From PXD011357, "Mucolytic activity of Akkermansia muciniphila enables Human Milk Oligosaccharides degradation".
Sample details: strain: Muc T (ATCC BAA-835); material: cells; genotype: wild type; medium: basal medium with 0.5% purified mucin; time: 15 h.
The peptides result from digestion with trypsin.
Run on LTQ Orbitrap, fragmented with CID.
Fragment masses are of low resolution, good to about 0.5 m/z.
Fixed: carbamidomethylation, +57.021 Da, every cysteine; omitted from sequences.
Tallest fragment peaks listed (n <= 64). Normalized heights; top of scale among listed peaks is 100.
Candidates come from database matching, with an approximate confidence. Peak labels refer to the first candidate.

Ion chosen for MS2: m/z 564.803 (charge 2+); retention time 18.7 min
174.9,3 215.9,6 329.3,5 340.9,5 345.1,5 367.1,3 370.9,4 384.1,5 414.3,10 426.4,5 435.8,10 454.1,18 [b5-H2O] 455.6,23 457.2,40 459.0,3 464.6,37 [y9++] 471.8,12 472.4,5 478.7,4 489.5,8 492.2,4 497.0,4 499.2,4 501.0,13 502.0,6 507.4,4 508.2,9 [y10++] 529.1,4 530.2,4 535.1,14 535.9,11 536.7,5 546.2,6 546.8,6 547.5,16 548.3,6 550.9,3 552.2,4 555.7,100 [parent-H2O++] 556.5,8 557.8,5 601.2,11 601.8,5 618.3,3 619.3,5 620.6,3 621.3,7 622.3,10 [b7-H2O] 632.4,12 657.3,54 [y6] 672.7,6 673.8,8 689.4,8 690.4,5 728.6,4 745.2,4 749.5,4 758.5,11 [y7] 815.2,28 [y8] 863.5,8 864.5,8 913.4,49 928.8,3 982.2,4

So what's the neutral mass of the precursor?
Taking the proton mass 1.00728 off the m/z and then multiplying by 2 gives 1127.591 Da.

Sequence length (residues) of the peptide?
Length: 11 residues.

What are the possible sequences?
ISIGTPAENAR (0.99)

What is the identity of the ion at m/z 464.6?
The identity of the m/z 464.6 peak is y9++: the last 9 residues (IGTPAENAR), charge 2+.